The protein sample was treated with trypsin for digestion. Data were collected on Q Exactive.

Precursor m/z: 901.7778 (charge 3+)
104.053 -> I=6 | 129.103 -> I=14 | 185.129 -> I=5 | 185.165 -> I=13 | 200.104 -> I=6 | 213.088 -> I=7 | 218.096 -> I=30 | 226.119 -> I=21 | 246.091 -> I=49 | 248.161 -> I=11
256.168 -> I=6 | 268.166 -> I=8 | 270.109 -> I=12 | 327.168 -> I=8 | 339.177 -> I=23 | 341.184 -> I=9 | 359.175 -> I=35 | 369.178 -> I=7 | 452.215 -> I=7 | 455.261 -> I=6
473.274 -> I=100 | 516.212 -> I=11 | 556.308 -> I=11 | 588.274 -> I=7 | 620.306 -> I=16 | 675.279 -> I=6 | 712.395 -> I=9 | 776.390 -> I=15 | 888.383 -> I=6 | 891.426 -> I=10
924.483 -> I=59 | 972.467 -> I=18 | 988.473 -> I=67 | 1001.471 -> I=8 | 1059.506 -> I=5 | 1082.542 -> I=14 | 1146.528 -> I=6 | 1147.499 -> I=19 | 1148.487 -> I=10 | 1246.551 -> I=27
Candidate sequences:
1) NMITGAAQMDGGVLVVSAPDGVM(+15.99)PQTK | confident, 99%
Modified residues: oxidation on M23 | Precursor error: +1.4 ppm | Explained intensity: 75% | Bonds covered: 13 of 26 | Precursor neutral mass: 2702.312 Da
Fragment matches:
104.053 -> I=6 <immonium M> | 129.103 -> I=14 <y1-H2O> | 185.129 -> I=5 <unassigned> | 185.165 -> I=13 <unassigned> | 200.104 -> I=6 <int. AQ> | 213.088 -> I=7 <int. PD> | 218.096 -> I=30 <a2> | 226.119 -> I=21 <int. PQ> | 246.091 -> I=49 <b2> | 248.161 -> I=11 <y2>
256.168 -> I=6 <unassigned> | 268.166 -> I=8 <unassigned> | 270.109 -> I=12 <int. PDG> | 327.168 -> I=8 <int. PQT> | 339.177 -> I=23 <unassigned> | 341.184 -> I=9 <unassigned> | 359.175 -> I=35 <b3> | 369.178 -> I=7 <int. PDGV> | 452.215 -> I=7 <unassigned> | 455.261 -> I=6 <y4-H2O>
473.274 -> I=100 <y4> | 516.212 -> I=11 <int. PDGVM(+15.99)> | 556.308 -> I=11 <y5-CH4SO> | 588.274 -> I=7 <b6> | 620.306 -> I=16 <y5> | 675.279 -> I=6 <unassigned> | 712.395 -> I=9 <y7-CH4SO> | 776.390 -> I=15 <y7> | 888.383 -> I=6 <unassigned> | 891.426 -> I=10 <y8>
924.483 -> I=59 <unassigned> | 972.467 -> I=18 <unassigned> | 988.473 -> I=67 <y9> | 1001.471 -> I=8 <unassigned> | 1059.506 -> I=5 <y10> | 1082.542 -> I=14 <y11-CH4SO> | 1146.528 -> I=6 <y11> | 1147.499 -> I=19 <b12> | 1148.487 -> I=10 <unassigned> | 1246.551 -> I=27 <b13>